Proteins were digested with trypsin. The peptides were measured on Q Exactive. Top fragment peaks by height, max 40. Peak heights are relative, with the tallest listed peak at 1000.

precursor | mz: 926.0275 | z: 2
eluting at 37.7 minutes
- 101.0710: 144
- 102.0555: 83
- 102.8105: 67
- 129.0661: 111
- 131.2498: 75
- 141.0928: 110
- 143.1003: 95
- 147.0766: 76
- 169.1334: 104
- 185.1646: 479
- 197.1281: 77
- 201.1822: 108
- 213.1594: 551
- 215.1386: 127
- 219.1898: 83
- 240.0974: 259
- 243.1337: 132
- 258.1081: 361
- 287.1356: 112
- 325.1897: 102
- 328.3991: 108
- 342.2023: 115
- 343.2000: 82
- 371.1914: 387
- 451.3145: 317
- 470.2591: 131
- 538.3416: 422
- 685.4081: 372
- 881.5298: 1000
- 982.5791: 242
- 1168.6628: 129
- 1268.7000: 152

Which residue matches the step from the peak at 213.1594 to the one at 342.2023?
The residue mass of glutamate (E) is 129.0426, which matches the gap of 129.0429.

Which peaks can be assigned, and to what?
101.0710 immonium Q, 102.0555 immonium E, 169.1334 internal PV-CO, 185.1646 a2, 197.1281 internal PV, 213.1594 b2, 215.1386 internal LT, 240.0974 internal EQ-H2O, 243.1337 internal LE, 258.1081 internal EQ, 342.2023 b3, 371.1914 internal LEQ, 451.3145 y1, 470.2591 b4, 538.3416 y2, 685.4081 y3, 881.5298 y5, 982.5791 y6, 1268.7000 y9

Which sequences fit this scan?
{"VLEQLTGQTPVFSK[iTRAQ8plex]": 0.99}

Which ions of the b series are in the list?
b2, b3 and b4.

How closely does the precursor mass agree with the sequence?
The mass error is -2.8 ppm, as the calculated m/z is 926.0301.

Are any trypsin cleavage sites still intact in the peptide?
Missed cleavages: none.

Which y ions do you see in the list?
y1, y2, y3, y5, y6 and y9.